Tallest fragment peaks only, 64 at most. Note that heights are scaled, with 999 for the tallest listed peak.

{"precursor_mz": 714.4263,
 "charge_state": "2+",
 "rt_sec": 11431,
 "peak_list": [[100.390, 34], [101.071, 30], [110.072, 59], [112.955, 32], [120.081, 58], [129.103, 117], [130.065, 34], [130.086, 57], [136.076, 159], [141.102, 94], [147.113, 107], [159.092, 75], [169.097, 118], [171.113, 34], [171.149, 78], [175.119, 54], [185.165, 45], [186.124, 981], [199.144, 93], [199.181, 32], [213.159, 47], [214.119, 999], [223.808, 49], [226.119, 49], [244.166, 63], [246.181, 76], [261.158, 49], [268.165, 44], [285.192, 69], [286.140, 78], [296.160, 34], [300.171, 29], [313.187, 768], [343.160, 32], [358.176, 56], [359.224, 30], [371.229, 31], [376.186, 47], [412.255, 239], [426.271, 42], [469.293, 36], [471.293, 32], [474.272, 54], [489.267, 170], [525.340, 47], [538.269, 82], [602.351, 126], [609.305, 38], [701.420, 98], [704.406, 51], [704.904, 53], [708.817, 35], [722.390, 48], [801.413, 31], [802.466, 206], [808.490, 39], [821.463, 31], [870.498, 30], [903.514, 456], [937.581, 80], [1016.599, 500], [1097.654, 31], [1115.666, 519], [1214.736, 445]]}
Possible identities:
- NVVVLTTVLNEVK (confidence 99%)
Molecular formula: C64H114N16O20; Intensity explained: 76%; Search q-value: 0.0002; Observed mass: 1426.838 Da; Residues whose order the peaks leave open: N1-V2, N10-E11
Ion assignments: 129.103 y1-H2O; 130.086 y1-NH3; 147.113 y1; 171.149 internal VV-CO; 185.165 internal VL-CO; 186.124 a2; 199.144 internal VV; 213.159 internal VL; 214.119 b2; 246.181 y2; 285.192 a3; 296.160 b3-NH3; 313.187 b3; 343.160 internal NEV; 412.255 b4; 489.267 y4; 525.340 b5; 602.351 y5; 701.420 y6; 802.466 y7; 808.490 b8-H2O; 903.514 y8; 1016.599 y9; 1097.654 y10-H2O; 1115.666 y10; 1214.736 y11

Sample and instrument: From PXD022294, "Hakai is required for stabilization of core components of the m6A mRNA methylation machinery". Derived from Drosophila melanogaster. Experimental condition: strain: S2R+; material: cells; genotype: control knockdown (lacZ dsRNA). The proteins underwent trypsin digestion. Peptides were fragmented with HCD and the spectra were recorded on Q Exactive Plus.